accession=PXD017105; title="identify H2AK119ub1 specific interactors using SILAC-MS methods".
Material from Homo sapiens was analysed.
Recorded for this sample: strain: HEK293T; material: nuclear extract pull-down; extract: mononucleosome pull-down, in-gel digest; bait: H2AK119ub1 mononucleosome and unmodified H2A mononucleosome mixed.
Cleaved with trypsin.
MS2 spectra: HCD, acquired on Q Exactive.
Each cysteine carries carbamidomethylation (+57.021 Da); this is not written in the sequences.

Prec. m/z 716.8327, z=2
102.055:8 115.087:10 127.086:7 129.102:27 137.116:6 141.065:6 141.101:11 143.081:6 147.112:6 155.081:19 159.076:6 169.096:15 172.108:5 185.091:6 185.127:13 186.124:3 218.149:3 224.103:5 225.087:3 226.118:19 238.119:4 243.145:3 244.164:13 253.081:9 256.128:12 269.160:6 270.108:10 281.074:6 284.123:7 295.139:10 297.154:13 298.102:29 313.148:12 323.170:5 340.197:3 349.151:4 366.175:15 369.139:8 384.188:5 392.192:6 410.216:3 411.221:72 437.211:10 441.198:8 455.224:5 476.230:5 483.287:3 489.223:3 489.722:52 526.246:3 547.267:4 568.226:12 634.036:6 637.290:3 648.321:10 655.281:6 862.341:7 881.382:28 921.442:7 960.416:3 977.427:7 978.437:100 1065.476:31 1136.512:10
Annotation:
185.127,y1
411.221,y3
526.246,y4
655.281,y5
881.382,y7
441.198,y7^2
978.437,y8
489.722,y8^2
1065.476,y9
1136.512,y10
143.081,b2
297.154,b4
455.224,b6
960.416,y8-H2O
437.211,b6-H2O
115.087,a2
172.108,a3
269.160,a4
127.086,int GP-CO
141.065,int AS-H2O
141.101,int PA-CO
155.081,int GP
159.076,int AS
169.096,int PA
185.091,int SP
226.118,int AGP
238.119,int PAS-H2O
256.128,int PAS
313.148,int GPAS
568.226,int PPEED
102.055,Imm-E
Top candidate: AAGPASPPEEDPER[Label:13C(6)15N(4)]
Probability correct: 0.99
PTMs: a heavy SILAC label on R14 | Molecular formula: C53[13C]6H91N13[15N]4O24 | Error: +0.2 ppm | Explained intensity: 68% | Organism: Homo sapiens | Precursor neutral mass: 1431.651 Da